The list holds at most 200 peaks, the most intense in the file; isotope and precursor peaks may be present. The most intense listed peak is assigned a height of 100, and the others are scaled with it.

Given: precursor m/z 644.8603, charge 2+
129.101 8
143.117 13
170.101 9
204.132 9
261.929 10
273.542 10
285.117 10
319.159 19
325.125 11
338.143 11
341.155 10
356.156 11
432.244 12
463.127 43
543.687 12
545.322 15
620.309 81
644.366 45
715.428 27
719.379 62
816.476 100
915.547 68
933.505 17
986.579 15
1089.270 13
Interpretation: GGSTAVTGILIDGK
Confidence: firm, 99%
Lower-ranked matches: nothing close
Chemical formula: C55H97N15O20; Calculated monoisotopic mass: 1287.7034 Da; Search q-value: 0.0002; Neutral mass: 1287.706 Da; Residues whose order the peaks leave open: G1-T4, G8-I9, G13-K14
Peaks accounted for: 129.101 -> y1-H2O, 204.132 -> y2, 285.117 -> b4-H2O, 319.159 -> y3, 356.156 -> b5-H2O, 432.244 -> y4, 545.322 -> y5, 715.428 -> y7, 816.476 -> y8, 915.547 -> y9, 986.579 -> y10

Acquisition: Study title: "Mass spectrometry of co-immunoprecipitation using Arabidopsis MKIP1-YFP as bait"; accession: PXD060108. Sample source (organism): Arabidopsis thaliana. Experimental condition: strain: Col-0; extract: anti-YFP co-immunoprecipitate. Cleaved with trypsin. Measured on Q Exactive. Where isotope peaks gave a fragment's charge, it was converted to its singly charged m/z.